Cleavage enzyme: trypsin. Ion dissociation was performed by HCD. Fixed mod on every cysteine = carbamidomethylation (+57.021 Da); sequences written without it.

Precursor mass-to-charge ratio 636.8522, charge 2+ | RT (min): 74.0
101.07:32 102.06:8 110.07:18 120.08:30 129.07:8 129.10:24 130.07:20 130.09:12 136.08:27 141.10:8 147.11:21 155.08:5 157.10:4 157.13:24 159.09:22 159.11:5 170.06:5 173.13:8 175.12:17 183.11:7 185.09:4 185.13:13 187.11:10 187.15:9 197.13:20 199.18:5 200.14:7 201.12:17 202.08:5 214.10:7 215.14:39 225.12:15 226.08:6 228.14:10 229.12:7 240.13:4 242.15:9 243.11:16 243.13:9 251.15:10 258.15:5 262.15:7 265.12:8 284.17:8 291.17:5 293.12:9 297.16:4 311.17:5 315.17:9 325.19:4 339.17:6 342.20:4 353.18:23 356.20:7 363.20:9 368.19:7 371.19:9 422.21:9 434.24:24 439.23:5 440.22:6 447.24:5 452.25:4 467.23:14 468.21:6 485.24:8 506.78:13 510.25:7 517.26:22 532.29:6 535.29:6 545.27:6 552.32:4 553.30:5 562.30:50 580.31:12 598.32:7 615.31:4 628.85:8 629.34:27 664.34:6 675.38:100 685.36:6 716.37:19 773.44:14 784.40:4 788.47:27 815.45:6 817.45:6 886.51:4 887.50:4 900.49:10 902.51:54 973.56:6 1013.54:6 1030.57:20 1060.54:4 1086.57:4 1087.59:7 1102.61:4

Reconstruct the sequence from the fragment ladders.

A neutral mass of 1271.690 Da follows from the precursor at m/z 636.8522 with charge 2+.

y-ion ladder, read starting at the C-terminus, from H2O plus a proton (19.018):
y1 175.12: +156.10 = R
y2 262.15: +87.03 = S
y3 363.20: +101.05 = T
y4 434.24: +71.04 = A
y5 562.30: +128.06 = Q
y6 675.38: +113.08 = L/I
y7 788.47: +113.09 = L/I
y8 902.51: +114.04 = N
y9 1030.57: +128.06 = Q
End of the y ladder to MH+: 242.13 = tentatively E + L/I, or K + N, order unknown

The b series goes from the N-terminus, and its starting value is a proton (1.007):
b2 243.13: +242.12 = tentatively E + L/I, or K + N, order unknown
b3 371.19: +128.06 = Q
b4 485.24: +114.05 = N
b5 598.32: +113.08 = L/I

Partial sequence: <242.12>QNLLQATSR. L stands for leucine or isoleucine, which have the same mass.

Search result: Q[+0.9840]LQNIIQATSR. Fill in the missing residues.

242.12: Q[+0.9840]L, 242.127 by calculation
Whole peptide: calculated 1271.683 Da, measured 1271.690.

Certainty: 0.99
Fragment assignments: 175.12 (y1), 262.15 (y2), 363.20 (y3), 434.24 (y4), 562.30 (y5), 675.38 (y6), 788.47 (y7), 902.51 (y8), 1030.57 (y9), 243.13 (b2), 371.19 (b3), 485.24 (b4), 598.32 (b5), 545.27 (y5-NH3), 1013.54 (y9-NH3), 506.78 (y9-H2O++), 225.12 (b2-H2O), 353.18 (b3-H2O), 467.23 (b4-H2O), 468.21 (b4-NH3), 580.31 (b5-H2O), 102.06 (a1), 215.14 (a2), 356.20 (internal LQN), 101.07 (Imm-Q)